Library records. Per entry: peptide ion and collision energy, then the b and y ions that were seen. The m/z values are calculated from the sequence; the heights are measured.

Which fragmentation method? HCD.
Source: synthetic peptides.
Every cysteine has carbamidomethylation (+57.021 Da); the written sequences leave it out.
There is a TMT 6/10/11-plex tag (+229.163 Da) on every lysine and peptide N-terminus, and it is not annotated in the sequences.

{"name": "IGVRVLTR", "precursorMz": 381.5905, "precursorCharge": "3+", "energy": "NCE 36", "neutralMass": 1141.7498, "mz_values": [175.119, 195.129, 276.167, 322.714, 328.226, 343.254, 377.760, 389.251, 400.276, 400.759, 434.303, 484.826, 488.319, 499.344, 644.420, 800.510], "intensity_values": [830, 10, 310, 40, 580, 270, 160, 610, 1000, 300, 170, 170, 570, 340, 40, 20], "annotation": ["y1", "y3^2", "y2", "y5^2", "b4^2", "b1", "b5^2", "y3", "b2", "y7^2", "b6^2", "b7^2", "y4", "b3", "y5", "y7"]}

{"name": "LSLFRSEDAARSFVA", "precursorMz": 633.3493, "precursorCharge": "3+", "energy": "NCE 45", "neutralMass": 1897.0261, "mz_values": [189.123, 343.254, 423.774, 430.286, 531.811, 543.370, 579.325, 589.324, 624.843, 650.362, 660.361, 690.439, 721.399, 778.397, 836.426, 965.469, 1052.501], "intensity_values": [120, 300, 110, 740, 120, 610, 40, 1000, 290, 180, 230, 230, 580, 60, 270, 70, 250], "annotation": ["y2", "b1", "b5^2", "b2", "b7^2", "b3", "y5", "b8^2", "b9^2", "y6", "b10^2", "b4", "y7", "y14^2", "y8", "y9", "y10"]}

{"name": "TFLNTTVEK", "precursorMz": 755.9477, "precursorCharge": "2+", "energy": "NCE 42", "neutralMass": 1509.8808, "mz_values": [331.218, 376.276, 478.286, 505.318, 591.370, 604.387, 705.434, 806.482, 907.509, 920.525, 1006.577, 1033.609, 1135.620, 1180.677], "intensity_values": [1000, 800, 880, 510, 400, 260, 530, 300, 140, 140, 40, 50, 40, 30], "annotation": ["b1", "y1", "b2", "y2", "b3", "y3", "y4", "y5", "b6", "y6", "b7", "y7", "b8", "y8"]}

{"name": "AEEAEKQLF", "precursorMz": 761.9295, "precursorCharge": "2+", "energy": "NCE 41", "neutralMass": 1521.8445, "mz_values": [301.207, 430.250, 558.819, 559.292, 622.848, 630.330, 679.390, 759.372, 764.487, 893.529, 964.567, 1093.609, 1222.652], "intensity_values": [550, 650, 480, 1000, 970, 740, 190, 990, 440, 180, 270, 180, 200], "annotation": ["b1", "b2", "b6^2", "b3", "b7^2", "b4", "b8^2", "b5", "y4", "y5", "y6", "y7", "y8"]}

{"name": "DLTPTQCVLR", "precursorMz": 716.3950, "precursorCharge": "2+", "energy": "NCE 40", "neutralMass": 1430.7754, "mz_values": [175.119, 288.203, 345.197, 387.271, 458.281, 547.302, 559.329, 656.382, 675.361, 757.429, 776.408, 873.461, 885.488, 974.509, 1045.519, 1087.593, 1144.587], "intensity_values": [640, 90, 1000, 70, 350, 50, 630, 10, 40, 110, 20, 230, 90, 70, 60, 190, 20], "annotation": ["y1", "y2", "b1", "y3", "b2", "y4", "b3", "b4", "y5", "b5", "y6", "y7", "b6", "y8", "b7", "y9", "b8"]}

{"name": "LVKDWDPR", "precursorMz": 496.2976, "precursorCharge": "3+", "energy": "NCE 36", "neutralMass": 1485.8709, "mz_values": [175.119, 272.172, 343.254, 400.294, 442.323, 457.807, 550.847, 608.361], "intensity_values": [230, 1000, 50, 20, 30, 230, 30, 670], "annotation": ["y1", "y2", "b1", "b3^2", "b2", "b4^2", "b5^2", "b6^2"]}

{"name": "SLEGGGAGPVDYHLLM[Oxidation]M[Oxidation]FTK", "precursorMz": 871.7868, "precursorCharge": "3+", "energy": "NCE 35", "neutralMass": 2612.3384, "mz_values": [317.202, 376.276, 430.286, 477.323, 559.329, 616.350, 624.392, 641.348, 673.372, 722.880, 730.393, 735.365, 771.427, 791.907, 801.430, 848.449, 858.452, 918.463, 921.966, 1031.547, 1054.573, 1144.631, 1169.600, 1332.663, 1469.722], "intensity_values": [130, 540, 130, 290, 240, 90, 290, 60, 120, 80, 230, 780, 120, 390, 510, 210, 660, 80, 60, 100, 170, 70, 1000, 650, 60], "annotation": ["b1", "y1", "b2", "y2", "b3", "b4", "y3", "y8^2", "b5", "y9^2", "b6", "b13^2", "y4", "b14^2", "b7", "b15^2", "b8", "y5", "b16^2", "y6", "b10", "y7", "b11", "b12", "b13"]}

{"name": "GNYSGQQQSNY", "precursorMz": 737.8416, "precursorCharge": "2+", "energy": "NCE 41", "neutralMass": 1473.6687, "mz_values": [182.081, 287.192, 296.124, 401.235, 564.298, 651.330, 708.351, 836.410, 964.469, 1092.527, 1179.559], "intensity_values": [90, 140, 40, 630, 890, 1000, 750, 820, 280, 50, 10], "annotation": ["y1", "b1", "y2", "b2", "b3", "b4", "b5", "b6", "b7", "b8", "b9"]}

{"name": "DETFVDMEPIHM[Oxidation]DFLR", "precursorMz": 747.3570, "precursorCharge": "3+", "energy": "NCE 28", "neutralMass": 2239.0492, "mz_values": [175.119, 345.197, 417.700, 435.271, 474.240, 522.768, 550.298, 575.287, 587.290, 652.810, 697.334, 710.323, 722.356, 759.858, 772.369, 821.424, 834.393, 903.400, 936.451, 947.477, 976.934, 1044.530, 1067.492, 1173.572, 1196.534, 1406.671], "intensity_values": [125, 42, 312, 167, 42, 1000, 83, 125, 42, 271, 125, 62, 375, 21, 104, 188, 188, 62, 625, 21, 21, 312, 125, 21, 271, 21], "annotation": ["y1", "b1", "y6^2", "y3", "b2", "y8^2", "y4", "b3", "y9^2", "y10^2", "y5", "y11^2", "b4", "y12^2", "b11^2", "b5", "y6", "b13^2", "b6", "y7", "b14^2", "y8", "b7", "y9", "b8", "b10"]}

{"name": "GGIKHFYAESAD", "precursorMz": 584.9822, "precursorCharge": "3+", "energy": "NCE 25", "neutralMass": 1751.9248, "mz_values": [134.045, 205.082, 292.114, 407.781, 421.157, 476.311, 492.194, 549.845, 631.377, 655.257, 666.895, 731.416, 774.932, 802.325], "intensity_values": [119, 238, 191, 119, 167, 548, 95, 905, 881, 119, 715, 1000, 500, 95], "annotation": ["y1", "y2", "y3", "b4^2", "y4", "b5^2", "y5", "b6^2", "b7^2", "y6", "b8^2", "b9^2", "b10^2", "y7"]}

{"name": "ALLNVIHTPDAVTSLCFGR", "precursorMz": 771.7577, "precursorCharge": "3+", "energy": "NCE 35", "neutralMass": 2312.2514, "mz_values": [175.119, 232.140, 301.207, 379.209, 414.291, 495.819, 527.375, 539.240, 546.342, 611.798, 641.418, 652.324, 687.901, 739.356, 740.487, 840.403, 853.571, 939.472, 1010.509, 1070.077, 1091.677, 1125.536, 1222.589, 1323.636, 1460.695], "intensity_values": [100, 30, 110, 30, 180, 170, 230, 40, 140, 10, 1000, 30, 10, 80, 1000, 180, 780, 90, 340, 20, 10, 90, 850, 160, 70], "annotation": ["y1", "y2", "b1", "y3", "b2", "b7^2", "b3", "y4", "b8^2", "y11^2", "b4", "y5", "b11^2", "y6", "b5", "y7", "b6", "y8", "y9", "b18^2", "b8", "y10", "y11", "y12", "y13"]}

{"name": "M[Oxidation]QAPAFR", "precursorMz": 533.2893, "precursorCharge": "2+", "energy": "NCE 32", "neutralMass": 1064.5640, "mz_values": [175.119, 322.187, 377.206, 393.224, 490.277, 505.264, 561.314, 576.301, 673.354, 689.373, 744.391, 891.460], "intensity_values": [1000, 40, 190, 20, 240, 150, 180, 380, 30, 380, 380, 180], "annotation": ["y1", "y2", "b1", "y3", "y4", "b2", "y5", "b3", "b4", "y6", "b5", "b6"]}

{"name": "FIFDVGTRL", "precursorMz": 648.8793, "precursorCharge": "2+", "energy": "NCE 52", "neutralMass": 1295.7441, "mz_values": [132.102, 288.203, 377.239, 389.251, 446.272, 490.323, 545.341, 637.391, 660.367, 752.418, 807.436, 908.508, 920.520], "intensity_values": [30, 80, 1000, 30, 50, 460, 300, 120, 10, 510, 40, 20, 10], "annotation": ["y1", "y2", "b1", "y3", "y4", "b2", "y5", "b3", "y6", "b4", "y7", "b6", "y8"]}